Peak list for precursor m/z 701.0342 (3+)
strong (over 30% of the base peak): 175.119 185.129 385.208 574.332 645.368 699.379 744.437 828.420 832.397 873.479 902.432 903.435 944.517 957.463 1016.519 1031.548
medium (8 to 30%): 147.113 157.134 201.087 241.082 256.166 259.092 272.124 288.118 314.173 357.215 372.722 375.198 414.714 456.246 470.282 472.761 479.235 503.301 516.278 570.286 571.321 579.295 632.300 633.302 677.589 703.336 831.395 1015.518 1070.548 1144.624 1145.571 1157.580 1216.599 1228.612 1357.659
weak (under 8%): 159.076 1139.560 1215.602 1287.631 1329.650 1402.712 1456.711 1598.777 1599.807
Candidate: RLAETQEEISAEVAAKAER
Reliability: 99%
Mods: none
Formula: C87H149N27O33
Share of listed intensity explained: 60%
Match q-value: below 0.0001
Organism: Mus musculus
Precursor neutral mass: 2100.081 Da
Matched peaks:
y1+ 175.119
y3+ 375.198
y5+ 574.332
y6+ 645.368
y7+ 744.437
y7++ 372.722
y8+ 873.479
y9+ 944.517
y9++ 472.761
y10+ 1031.548
y10++ 516.278
y11+ 1144.624
y13+ 1402.712
b5+ 571.321
b6+ 699.379
b7+ 828.420
b7++ 414.714
b8+ 957.463
b8++ 479.235
b9+ 1070.548
b10+ 1157.580
b10++ 579.295
b11+ 1228.612
b12+ 1357.659
b10-H2O+ 1139.560
b10-H2O++ 570.286
int. LA-CO 157.134
int. SA 159.076
int. LA 185.129
int. AE 201.087
int. EE-H2O 241.082
int. EE 259.092
int. SAE 288.118
int. LAE 314.173

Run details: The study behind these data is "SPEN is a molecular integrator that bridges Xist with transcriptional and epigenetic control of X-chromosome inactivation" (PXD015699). The biological source of the sample is Mus musculus. Sample details: material: nuclear extract; extract: GFP-trap immunoprecipitate. Cleavage enzyme: trypsin. Instrument used: Q Exactive HF-X. Fragmentation used: HCD.